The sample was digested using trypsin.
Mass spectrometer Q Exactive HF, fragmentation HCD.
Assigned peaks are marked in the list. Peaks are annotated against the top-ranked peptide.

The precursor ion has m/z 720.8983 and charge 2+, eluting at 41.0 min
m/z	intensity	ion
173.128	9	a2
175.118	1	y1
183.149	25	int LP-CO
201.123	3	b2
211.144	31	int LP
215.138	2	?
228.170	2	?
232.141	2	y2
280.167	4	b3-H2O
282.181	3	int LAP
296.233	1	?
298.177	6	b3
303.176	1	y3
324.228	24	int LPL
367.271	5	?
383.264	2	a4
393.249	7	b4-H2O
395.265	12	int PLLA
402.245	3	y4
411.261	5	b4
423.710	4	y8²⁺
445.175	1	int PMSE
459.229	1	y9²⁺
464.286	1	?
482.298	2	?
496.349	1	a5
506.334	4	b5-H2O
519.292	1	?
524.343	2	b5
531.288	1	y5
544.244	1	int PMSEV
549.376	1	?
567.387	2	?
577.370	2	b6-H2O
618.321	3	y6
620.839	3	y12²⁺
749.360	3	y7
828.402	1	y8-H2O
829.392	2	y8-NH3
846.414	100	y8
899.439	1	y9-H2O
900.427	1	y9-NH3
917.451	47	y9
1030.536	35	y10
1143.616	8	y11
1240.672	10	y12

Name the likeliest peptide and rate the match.
#1 SLPLLAPMSEVAGR (confidence 99%)